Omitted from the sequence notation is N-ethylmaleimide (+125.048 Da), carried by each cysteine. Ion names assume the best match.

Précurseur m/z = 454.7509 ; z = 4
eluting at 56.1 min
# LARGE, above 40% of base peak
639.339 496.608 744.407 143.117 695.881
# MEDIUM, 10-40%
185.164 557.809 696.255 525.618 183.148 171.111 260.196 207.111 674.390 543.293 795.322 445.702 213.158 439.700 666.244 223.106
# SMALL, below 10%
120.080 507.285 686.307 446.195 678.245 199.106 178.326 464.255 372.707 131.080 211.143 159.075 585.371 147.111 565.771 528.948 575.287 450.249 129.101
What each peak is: 120.080 immonium F, 131.080 internal AS-28, 143.117 a2, 159.075 internal AS, 171.111 b2, 183.148 internal PI-28, 211.143 internal PI, 450.249 prec-18^4, 464.255 y11^3, 496.608 y12^3, 507.285 y8^2, 525.618 y13^3, 557.809 y9^2, 639.339 y10^2, 695.881 y11^2, 744.407 y12^2
Sequences that fit:
* GLASPIYTHFTSPIRR, good
Modifications: none
Precursor mass error: -2.6 ppm
Matched intensity: 64%
Cleavages seen: 7 of 15
Neutral mass: 1814.974 Da

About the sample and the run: Species in the dataset: Yarrowia lipolytica and Rhodotorula toruloides. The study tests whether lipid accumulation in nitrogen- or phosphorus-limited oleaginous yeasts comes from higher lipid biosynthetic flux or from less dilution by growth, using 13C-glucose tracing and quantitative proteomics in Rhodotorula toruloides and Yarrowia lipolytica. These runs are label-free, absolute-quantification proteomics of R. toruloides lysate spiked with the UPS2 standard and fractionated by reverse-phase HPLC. Sample details: strain: IFO0880; material: cells; method: label-free data-dependent acquisition, Orbitrap Fusion Lumos. Protein cleavage by trypsin. Note that fragmentation was by HCD.